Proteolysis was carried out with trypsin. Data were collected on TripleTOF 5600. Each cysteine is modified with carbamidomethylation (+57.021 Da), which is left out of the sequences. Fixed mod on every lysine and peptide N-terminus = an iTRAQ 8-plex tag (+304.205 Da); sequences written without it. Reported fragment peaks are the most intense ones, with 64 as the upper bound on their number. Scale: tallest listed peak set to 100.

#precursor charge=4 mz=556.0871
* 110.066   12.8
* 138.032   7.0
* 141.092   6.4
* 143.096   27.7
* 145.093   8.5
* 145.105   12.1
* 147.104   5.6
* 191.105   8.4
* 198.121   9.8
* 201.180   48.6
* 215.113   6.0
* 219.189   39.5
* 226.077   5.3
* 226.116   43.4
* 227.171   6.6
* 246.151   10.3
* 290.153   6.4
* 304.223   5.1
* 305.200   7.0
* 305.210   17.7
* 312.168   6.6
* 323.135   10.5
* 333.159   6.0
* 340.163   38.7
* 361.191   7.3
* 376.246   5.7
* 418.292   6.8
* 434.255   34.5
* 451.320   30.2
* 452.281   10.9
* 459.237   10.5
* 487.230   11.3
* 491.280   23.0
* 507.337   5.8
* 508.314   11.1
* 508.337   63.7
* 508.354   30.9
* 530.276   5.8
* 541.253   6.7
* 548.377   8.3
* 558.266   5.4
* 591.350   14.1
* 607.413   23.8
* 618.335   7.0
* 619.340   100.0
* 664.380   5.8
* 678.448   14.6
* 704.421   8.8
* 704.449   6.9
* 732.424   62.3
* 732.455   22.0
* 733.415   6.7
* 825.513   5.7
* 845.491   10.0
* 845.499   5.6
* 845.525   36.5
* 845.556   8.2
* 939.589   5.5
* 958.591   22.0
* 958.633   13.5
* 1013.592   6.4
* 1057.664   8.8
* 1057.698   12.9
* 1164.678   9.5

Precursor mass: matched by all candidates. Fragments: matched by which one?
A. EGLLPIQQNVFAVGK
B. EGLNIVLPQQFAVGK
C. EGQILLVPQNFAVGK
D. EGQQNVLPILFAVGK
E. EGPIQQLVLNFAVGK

Answer: C (EGQILLVPQNFAVGK). Matched b and y ions stand at 8 for A, 7 for B, 13 for C, 8 for D and 7 for E.

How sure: 99%
Fragment ions: 333.16 -> internal NFA | 340.16 -> internal PQN | 434.26 -> b1 | 451.32 -> y1 | 487.23 -> internal PQNF | 491.28 -> b2 | 508.34 -> y2 | 558.27 -> internal PQNFA | 591.35 -> a3 | 607.41 -> y3 | 619.34 -> b3 | 678.45 -> y4 | 732.42 -> b4 | 825.51 -> y5 | 845.50 -> b5 | 958.59 -> b6 | 1057.66 -> b7 | 1164.68 -> y8